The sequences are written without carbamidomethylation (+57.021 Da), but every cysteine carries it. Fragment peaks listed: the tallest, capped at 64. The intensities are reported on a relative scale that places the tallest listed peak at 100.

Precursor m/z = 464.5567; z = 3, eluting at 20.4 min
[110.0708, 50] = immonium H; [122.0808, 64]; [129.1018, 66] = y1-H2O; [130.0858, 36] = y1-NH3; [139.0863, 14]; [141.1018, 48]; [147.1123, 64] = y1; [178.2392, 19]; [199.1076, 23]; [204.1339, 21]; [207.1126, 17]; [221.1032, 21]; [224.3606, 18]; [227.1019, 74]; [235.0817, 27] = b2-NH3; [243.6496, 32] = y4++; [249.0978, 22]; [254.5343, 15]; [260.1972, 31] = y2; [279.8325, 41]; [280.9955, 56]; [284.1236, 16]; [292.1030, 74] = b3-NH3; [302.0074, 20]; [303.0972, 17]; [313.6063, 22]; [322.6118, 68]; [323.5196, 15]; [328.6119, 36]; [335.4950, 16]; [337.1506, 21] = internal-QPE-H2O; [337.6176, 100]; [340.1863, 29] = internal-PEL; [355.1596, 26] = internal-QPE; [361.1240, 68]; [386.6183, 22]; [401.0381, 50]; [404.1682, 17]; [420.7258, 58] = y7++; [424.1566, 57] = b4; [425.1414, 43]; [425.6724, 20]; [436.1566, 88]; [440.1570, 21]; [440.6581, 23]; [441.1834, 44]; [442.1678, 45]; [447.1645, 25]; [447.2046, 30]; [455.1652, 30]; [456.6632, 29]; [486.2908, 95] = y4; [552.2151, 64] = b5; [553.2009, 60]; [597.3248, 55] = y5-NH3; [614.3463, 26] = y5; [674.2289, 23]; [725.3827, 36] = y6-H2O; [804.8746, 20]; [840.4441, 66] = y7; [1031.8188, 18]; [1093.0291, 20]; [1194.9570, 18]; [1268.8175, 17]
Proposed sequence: HNGDQPEQPELK - 99%
Modifications: none
Elemental formula: C58H90N18O22
Precursor mass error: +0.4 ppm
Share of listed intensity explained: 38%
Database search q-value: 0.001
Taxon: Homo sapiens
Precursor neutral mass: 1390.648 Da
Residues the ladder does not order: H1-D4, P6-E7, P9-E10

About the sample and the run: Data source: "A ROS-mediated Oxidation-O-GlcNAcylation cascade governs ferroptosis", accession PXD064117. Sample organism: Homo sapiens. The study examines how ferroptosis-induced reactive oxygen species oxidise and activate O-GlcNAc transferase (OGT), which O-GlcNAcylates FOXK2 to drive SLC7A11 transcription and ferroptosis resistance in hepatocellular carcinoma. Immunoprecipitated FOXK2 and gel-purified OGT were digested and analysed by LC-MS/MS to map O-GlcNAcylation and oxidation sites. Sample conditions: material: immunoprecipitated FOXK2 protein; extract: FOXK2 immunoprecipitation, S-Trap digest. For digestion, trypsin was used. How were the spectra acquired? On Orbitrap Fusion Lumos, using HCD.